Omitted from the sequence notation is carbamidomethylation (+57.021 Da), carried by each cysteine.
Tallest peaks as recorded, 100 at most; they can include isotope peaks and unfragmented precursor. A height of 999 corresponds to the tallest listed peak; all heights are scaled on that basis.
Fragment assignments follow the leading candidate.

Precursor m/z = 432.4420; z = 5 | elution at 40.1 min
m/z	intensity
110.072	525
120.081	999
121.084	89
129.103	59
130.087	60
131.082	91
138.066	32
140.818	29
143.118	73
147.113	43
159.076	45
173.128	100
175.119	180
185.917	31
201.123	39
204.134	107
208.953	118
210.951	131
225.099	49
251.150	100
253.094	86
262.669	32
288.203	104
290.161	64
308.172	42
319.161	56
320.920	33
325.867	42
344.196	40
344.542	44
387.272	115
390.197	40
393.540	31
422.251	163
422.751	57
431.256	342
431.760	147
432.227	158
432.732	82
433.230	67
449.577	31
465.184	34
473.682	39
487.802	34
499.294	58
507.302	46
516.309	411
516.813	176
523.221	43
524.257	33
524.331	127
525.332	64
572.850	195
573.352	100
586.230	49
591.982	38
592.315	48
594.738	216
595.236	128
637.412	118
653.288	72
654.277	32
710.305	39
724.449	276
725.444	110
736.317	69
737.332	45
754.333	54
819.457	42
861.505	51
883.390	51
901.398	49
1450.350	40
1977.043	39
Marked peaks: 175.12 [y1]; 288.20 [y2]; 387.27 [y3]; 524.33 [y4]; 262.67 [y4 2+]; 637.41 [y5]; 724.45 [y6]; 861.51 [y7]; 487.80 [y8 2+]; 516.31 [y9 2+]; 344.54 [y9 3+]; 572.85 [y10 2+]; 591.98 [y15 3+]; 201.12 [b2]; 507.30 [y4-NH3]; 422.25 [y7-H2O 2+]; 173.13 [a2]; 131.08 [internal SA-CO]; 159.08 [internal SA]; 225.10 [internal HS]; 251.15 [internal LH]; 253.09 [internal HD]; 308.17 [internal GLH]; 110.07 [imm. H]; 120.08 [imm. F]; 121.08 [imm. F 13C]; 422.75 [y7-H2O 2+ 13C]; 516.81 [y9 2+ 13C]; 525.33 [y4 13C]; 573.35 [y10 2+ 13C]; 592.32 [y15 3+ 13C]
Hits:
- LSALHDETFLGLHSLHVLR | 99%
Modified residues: none
Chemical formula: C98H156N28O27
Precursor mass error: +1.9 ppm
Backbone bonds with an ion: 12 of 18
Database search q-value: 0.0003
Protein: Insulin-like growth factor-binding protein complex acid labile subunit (LOC106601095, A0A1S3R9S0)
Organism: Salmo salar
Precursor neutral mass: 2157.174 Da

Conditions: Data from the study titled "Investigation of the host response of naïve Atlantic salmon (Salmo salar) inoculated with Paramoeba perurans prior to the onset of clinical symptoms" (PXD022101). Source species: Salmo salar. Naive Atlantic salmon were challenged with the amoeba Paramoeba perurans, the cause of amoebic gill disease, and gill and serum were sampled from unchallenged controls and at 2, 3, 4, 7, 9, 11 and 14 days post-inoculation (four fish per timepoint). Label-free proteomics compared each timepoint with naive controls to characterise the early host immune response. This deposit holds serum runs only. Conditions of this sample: material: blood serum. Cleavage enzyme: trypsin. The fragmentation method was HCD, and the measurements were made on Q Exactive.